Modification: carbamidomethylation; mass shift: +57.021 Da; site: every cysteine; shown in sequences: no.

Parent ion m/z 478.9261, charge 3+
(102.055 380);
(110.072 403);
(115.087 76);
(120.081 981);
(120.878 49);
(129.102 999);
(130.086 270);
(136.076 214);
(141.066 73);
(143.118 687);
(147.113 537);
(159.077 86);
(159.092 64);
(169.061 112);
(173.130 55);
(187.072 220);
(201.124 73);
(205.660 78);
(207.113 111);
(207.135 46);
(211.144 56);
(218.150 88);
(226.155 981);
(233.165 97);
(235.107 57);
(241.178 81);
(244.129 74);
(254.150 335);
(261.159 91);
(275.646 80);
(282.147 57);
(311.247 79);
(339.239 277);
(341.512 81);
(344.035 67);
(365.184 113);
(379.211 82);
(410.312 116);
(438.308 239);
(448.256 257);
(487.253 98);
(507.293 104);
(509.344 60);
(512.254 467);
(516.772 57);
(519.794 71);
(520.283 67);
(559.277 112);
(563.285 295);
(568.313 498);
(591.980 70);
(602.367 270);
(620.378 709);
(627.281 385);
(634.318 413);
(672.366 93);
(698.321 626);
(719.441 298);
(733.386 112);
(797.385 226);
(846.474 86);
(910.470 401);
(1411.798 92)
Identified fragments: {"y1+": 147.113, "y2+": 218.150, "y3+": 365.184, "y4+": 512.254, "y5+": 627.281, "y6+": 698.321, "y7+": 797.385, "y8+": 910.470, "y10++": 568.313, "y10+++": 379.211, "b2+": 187.072, "y1-H2O+": 129.102, "y1-NH3+": 130.086, "y2-NH3+": 201.124, "y4-CH4SO+": 448.256, "y5-CH4SO+": 563.285, "y6-CH4SO+": 634.318, "y7-CH4SO+": 733.386, "y8-CH4SO+": 846.474, "b2-H2O+": 169.061, "b3-H2O+": 282.147, "b5-H2O+": 507.293, "b5-H2O++": 254.150, "b6-H2O+": 620.378, "b7-H2O+": 719.441, "a1+": 102.055, "a2+": 159.077, "internal IP": 211.144, "internal PK": 226.155, "internal IPK": 339.239, "internal PKLV": 438.308, "internal PKLVA": 509.344, "F immonium": 120.081}
ID: EGIPKLVADFM[Oxidation]AK (prob. 99%)
Modified residues: oxidation on M11
Theoretical neutral mass: 1433.7588 Da
Error: -1.6 ppm
Bonds covered: 10 of 12
Protein match: All-trans-retinol dehydrogenase [NAD(+)] ADH1B (ADH1B, P00325)
Protein positions: 327-339
Neutral mass: 1433.756 Da

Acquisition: Sampled organism(s): Homo sapiens. Sample details: method: Q Exactive, LC-MS/MS. Cleavage enzyme: trypsin. The method of fragmentation was HCD.